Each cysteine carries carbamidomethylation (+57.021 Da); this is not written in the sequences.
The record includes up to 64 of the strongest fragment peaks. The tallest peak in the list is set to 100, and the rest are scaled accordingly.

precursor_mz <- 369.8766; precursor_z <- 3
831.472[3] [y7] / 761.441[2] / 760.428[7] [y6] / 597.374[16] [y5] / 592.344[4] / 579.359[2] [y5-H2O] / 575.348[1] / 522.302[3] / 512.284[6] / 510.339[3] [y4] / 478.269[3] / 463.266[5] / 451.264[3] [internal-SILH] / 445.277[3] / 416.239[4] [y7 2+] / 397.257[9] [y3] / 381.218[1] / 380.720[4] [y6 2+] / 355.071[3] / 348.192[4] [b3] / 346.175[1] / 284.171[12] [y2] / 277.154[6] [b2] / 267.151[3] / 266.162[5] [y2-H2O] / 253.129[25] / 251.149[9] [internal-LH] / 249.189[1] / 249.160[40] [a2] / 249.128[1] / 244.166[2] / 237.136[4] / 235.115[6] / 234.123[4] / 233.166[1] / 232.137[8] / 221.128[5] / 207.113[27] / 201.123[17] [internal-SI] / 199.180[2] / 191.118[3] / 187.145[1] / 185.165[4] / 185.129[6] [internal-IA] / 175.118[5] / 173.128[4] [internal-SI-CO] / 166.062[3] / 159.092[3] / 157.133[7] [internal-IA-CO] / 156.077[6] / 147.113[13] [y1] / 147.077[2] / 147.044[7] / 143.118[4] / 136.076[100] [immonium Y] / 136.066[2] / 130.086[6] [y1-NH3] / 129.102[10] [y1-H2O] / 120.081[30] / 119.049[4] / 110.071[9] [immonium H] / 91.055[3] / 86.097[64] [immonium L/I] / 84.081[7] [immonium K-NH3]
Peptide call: YIAYSILHK
Confidence: confident, 99%
Could also be: none close
PTMs: none
Chemical formula: C54H82N12O13
Calculated mass: 1106.6124 Da
Protein: Glutathione S-transferase (PSYICH_LOCUS8846, A0A9P0GFW6)
Location: 112-120
Precursor neutral mass: 1106.608 Da

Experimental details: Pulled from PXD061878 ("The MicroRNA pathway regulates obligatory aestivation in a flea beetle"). This one is from Psylliodes chrysocephalus. Sample conditions: material: whole body, adult females (pool of 4). Digestion protease: trypsin. How were the spectra acquired? On Q Exactive, using HCD.